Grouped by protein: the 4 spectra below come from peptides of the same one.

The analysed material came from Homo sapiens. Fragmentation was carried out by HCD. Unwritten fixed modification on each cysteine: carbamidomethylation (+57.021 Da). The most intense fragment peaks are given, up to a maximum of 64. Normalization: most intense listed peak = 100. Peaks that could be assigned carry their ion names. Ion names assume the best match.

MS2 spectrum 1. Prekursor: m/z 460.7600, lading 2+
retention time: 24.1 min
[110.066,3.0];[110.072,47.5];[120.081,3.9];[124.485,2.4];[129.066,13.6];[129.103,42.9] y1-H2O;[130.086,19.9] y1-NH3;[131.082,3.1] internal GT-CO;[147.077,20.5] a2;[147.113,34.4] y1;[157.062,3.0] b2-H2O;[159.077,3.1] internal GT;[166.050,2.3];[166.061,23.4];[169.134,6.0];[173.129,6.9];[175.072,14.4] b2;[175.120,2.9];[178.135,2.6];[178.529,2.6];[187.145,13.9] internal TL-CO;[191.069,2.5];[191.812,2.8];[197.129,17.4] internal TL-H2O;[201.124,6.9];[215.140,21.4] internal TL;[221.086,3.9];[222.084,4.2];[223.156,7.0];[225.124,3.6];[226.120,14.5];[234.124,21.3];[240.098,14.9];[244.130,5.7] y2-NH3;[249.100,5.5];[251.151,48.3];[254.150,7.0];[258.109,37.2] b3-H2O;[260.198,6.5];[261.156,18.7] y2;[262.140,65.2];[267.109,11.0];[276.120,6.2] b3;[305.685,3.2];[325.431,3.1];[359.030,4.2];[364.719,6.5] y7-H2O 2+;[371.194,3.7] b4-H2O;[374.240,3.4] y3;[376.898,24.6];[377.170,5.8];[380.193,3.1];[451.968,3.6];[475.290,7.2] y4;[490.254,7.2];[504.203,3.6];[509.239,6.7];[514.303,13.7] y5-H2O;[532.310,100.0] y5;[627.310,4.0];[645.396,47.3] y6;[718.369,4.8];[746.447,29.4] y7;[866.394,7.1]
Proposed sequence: SSTLGTLNK
Conf.: high

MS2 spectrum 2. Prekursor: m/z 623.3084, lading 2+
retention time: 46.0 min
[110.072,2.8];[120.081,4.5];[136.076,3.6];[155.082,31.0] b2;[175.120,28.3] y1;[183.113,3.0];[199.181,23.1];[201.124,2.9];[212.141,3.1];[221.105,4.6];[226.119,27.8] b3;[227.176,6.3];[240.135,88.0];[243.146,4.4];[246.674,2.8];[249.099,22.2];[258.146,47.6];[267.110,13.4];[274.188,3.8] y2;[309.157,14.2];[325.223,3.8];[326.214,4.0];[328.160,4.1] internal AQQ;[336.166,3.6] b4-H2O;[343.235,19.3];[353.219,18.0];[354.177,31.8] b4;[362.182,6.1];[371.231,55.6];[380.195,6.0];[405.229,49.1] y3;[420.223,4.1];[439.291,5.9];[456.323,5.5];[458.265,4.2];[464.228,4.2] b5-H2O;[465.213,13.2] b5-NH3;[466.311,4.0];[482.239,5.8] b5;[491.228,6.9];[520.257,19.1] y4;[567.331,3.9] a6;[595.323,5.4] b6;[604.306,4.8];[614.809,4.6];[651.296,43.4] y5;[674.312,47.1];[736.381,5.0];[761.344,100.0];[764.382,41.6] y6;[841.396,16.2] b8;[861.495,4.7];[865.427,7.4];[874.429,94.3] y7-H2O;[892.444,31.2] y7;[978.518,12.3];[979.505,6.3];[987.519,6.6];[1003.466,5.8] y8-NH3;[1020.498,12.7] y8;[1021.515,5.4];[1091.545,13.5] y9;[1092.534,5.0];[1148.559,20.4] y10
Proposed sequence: PGAQQLMDMVR
Conf.: very high

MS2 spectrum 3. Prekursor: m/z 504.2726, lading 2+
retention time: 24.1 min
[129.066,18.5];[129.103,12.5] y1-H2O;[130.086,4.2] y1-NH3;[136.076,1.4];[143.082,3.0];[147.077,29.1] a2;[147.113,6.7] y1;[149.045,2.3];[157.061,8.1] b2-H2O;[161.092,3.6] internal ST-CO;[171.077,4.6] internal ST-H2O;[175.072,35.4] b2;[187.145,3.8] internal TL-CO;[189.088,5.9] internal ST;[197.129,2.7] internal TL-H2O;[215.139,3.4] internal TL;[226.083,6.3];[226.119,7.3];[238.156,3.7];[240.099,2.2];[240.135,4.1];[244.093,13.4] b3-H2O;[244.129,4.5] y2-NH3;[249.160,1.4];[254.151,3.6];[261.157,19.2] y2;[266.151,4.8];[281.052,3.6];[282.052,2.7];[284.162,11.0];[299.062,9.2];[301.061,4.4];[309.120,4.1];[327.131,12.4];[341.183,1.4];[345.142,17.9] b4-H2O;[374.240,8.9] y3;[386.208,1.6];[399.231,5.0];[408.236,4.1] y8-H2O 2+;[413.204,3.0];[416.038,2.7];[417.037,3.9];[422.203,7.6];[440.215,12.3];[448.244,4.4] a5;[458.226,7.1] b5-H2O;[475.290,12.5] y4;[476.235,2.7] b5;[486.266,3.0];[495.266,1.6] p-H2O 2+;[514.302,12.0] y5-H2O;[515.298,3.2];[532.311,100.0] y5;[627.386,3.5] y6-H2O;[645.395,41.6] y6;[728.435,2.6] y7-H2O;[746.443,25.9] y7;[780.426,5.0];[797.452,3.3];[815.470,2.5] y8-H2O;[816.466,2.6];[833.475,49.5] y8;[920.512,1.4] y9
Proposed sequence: SSSTLGTLNK
Conf.: very high

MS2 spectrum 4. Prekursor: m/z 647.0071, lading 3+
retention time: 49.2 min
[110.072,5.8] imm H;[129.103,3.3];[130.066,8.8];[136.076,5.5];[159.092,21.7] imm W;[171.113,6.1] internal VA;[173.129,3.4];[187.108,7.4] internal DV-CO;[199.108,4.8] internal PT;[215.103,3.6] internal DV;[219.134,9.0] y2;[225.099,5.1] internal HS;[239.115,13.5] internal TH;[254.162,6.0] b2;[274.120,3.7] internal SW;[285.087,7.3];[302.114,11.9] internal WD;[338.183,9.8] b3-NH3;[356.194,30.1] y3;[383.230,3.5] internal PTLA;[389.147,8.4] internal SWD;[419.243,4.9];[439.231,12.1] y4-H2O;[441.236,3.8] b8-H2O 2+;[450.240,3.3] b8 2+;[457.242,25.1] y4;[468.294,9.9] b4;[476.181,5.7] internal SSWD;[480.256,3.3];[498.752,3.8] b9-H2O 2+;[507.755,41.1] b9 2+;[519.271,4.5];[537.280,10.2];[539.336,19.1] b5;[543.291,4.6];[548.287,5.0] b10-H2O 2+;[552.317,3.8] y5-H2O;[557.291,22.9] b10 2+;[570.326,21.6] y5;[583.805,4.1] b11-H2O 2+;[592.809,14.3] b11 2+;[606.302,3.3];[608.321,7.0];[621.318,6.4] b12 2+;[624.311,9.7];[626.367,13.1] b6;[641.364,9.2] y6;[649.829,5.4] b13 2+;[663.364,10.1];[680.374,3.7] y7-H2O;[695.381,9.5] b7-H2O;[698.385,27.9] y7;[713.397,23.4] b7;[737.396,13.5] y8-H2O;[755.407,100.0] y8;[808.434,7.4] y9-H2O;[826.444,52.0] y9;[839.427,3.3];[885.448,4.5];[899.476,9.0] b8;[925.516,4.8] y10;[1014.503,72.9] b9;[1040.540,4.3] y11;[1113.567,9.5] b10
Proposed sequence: RPTLASSWDVAGGALTHSL
Conf.: very high

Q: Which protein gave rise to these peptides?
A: ATPase PAAT (PAAT, Q9H8K7).

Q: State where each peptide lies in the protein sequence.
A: RPTLASSWDVAGGALTHSL (13-31), PGAQQLMDMVR (202-212), SSSTLGTLNK (242-251), SSTLGTLNK (243-251).

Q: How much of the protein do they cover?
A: 40 of 445 amino acid residues (9%).